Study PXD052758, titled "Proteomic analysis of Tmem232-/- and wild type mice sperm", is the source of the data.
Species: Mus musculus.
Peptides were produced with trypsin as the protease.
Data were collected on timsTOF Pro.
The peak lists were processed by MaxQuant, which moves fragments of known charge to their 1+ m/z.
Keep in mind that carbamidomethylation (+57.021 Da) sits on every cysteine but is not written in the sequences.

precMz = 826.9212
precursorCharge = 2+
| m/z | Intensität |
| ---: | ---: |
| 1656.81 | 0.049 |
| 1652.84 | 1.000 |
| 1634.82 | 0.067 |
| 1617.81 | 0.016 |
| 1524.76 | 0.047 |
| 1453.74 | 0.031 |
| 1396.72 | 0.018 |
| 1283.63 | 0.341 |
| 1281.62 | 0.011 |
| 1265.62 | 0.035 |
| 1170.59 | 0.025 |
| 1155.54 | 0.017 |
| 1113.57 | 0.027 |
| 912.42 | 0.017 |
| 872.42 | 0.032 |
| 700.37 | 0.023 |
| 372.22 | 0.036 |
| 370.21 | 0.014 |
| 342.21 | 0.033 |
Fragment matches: 372.22 y(3) +QPK, 1113.57 y(9), 1170.59 y(10) +G, 1283.63 y(11) +L, 1453.74 y(13) +LG, 1524.76 y(14) +A, 370.21 b(4), 1281.62 b(12), 1265.62 y(11)-H2O, 342.21 a(4)
Leading candidate: QALGLGHCPVFTQPK, probability 90%
Modified residues: only the fixed ones; Molecular formula: C74H117N21O20S; Theoretical neutral mass: 1651.8504 Da; Precursor error: -13.7 ppm; Intensity explained: 33%; Backbone bonds with an ion: 6 of 14; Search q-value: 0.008; Protein match: Slit homolog 2 protein (Slit2, Q5DTL5); Neutral mass: 1651.828 Da; Stretches of unproven order: L3-G4, H7-T12, Q13-K15